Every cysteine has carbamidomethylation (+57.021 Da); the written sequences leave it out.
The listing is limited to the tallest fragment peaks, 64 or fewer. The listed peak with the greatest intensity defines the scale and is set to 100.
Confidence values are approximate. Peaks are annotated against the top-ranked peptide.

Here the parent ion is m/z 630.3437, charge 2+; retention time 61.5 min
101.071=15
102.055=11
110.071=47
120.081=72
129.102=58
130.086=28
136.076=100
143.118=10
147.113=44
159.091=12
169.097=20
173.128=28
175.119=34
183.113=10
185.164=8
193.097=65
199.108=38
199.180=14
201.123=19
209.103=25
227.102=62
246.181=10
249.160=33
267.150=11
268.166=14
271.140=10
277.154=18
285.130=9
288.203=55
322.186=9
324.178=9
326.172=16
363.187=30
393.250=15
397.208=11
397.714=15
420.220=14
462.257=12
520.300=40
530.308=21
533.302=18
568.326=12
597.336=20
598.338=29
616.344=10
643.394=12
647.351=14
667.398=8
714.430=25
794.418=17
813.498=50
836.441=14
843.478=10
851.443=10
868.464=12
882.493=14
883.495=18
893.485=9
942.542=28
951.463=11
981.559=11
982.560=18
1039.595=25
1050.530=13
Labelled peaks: 136.076 Imm-Y, 120.081 Imm-F, 193.097 a2, 129.102 y1-H2O, 813.498 y7, 110.071 Imm-H, 147.113 y1, 520.300 y9++, 942.542 y8, 130.086 y1-NH3, 1039.595 y9, 714.430 y6, 530.308 y4, 326.172 internal-PEV, 393.250 y3, 647.351 internal-PEVALH, 643.394 y5, 397.208 internal-PEVA, 102.055 Imm-E, 246.181 y2, 322.186 internal-ALH
Proposed peptide: GYPEVALHFVK
Estimated probability: 0.99
Modifications: none | Molecular formula: C61H90N14O15 | Matched intensity: 47% | Backbone bonds with an ion: 9 of 10 | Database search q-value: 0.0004 | Protein match: Coatomer subunit alpha (COPA, P53621) | Organism: Homo sapiens | Observed mass: 1258.673 Da | Stretches of unproven order: G1-Y2

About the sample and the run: The biological source of the sample is Homo sapiens. Conditions of this sample: strain: VCaP; material: prostate cancer cell line. The digesting enzyme was trypsin. Instrument: Q Exactive Plus, HCD.